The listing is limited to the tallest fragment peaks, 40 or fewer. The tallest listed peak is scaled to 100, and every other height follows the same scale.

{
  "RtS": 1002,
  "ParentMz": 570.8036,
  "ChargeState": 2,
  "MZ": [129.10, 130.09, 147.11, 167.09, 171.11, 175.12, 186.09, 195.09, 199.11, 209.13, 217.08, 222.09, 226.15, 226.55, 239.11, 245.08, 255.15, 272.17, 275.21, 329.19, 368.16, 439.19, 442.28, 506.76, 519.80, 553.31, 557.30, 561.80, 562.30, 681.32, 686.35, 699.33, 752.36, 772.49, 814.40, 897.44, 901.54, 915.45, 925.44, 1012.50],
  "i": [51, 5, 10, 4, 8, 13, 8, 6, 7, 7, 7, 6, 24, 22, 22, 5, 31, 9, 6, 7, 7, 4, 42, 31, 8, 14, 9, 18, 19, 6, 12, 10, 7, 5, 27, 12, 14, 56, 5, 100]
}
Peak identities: y1 at 175.12, y2 at 272.17, y3 at 329.19, y4 at 442.28, y5 at 557.30, y6 at 686.35, y7 at 814.40, y8 at 915.45, y9 at 1012.50, y9++ at 506.76, b2 at 226.15, b6 at 699.33, y2-NH3 at 255.15, y8-H2O at 897.44, b2-NH3 at 209.13, b6-H2O at 681.32, precursor-H2O++ at 561.80, precursor-NH3++ at 562.30, int LG at 171.11, int PT at 199.11, int ED-CO at 217.08, int ED at 245.08
Likeliest peptide: KPTQEDLGPR
Confidence: 0.99
Calculated mass: 1139.5935 Da | Mass error: -0.7 ppm | Explained intensity: 69% | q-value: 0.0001 | Protein: Theronine dehydrogenase-like Zn-dependent dehydrogenase (Ferpe_1637, H9UDV2) | Observed mass: 1139.593 Da | Order not fixed by the main ion series: none

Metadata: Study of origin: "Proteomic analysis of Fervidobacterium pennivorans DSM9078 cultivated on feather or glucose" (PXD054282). The sample is from Fervidobacterium pennivorans DSM 9078. Sample details: strain: DSM 9078; genome: CP003260. Proteins were proteolysed with trypsin. Data acquired on Orbitrap Exploris 480.